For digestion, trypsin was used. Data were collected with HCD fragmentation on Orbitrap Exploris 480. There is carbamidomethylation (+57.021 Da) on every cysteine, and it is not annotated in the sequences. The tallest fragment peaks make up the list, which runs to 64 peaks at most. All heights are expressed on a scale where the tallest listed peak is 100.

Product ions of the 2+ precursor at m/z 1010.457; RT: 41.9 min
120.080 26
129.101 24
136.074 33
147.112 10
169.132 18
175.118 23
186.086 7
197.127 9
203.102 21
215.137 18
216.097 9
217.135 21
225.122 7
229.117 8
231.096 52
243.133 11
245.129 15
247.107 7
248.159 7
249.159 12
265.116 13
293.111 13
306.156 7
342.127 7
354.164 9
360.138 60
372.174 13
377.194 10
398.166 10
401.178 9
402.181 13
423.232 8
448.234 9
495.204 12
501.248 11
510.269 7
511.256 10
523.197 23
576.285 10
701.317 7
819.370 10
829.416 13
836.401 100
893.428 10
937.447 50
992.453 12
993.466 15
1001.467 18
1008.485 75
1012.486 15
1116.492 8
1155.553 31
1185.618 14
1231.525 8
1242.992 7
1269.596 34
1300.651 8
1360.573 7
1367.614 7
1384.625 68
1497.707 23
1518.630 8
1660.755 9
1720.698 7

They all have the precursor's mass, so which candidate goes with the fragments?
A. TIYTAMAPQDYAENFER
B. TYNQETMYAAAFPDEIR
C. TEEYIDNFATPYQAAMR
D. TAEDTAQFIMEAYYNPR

Choose C, TEEYIDNFATPYQAAMR. Number of matched b and y ions: 2 for A, 2 for B, 16 for C and 1 for D.

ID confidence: secure, 99%
Labelled peaks:
120.080 → immonium F
136.074 → immonium Y
175.118 → y1+
203.102 → a2+
229.117 → int. ID
231.096 → b2+
265.116 → int. EY-CO
293.111 → int. EY
306.156 → y2+
342.127 → b3-H2O+
360.138 → b3+
377.194 → y3+
402.181 → int. QAAM
448.234 → y4+
495.204 → a4+
523.197 → b4+
576.285 → y5+
819.370 → y7-NH3+
836.401 → y7+
937.447 → y8+
1008.485 → y9+
1155.553 → y10+
1269.596 → y11+
1384.625 → y12+
1497.707 → y13+
1660.755 → y14+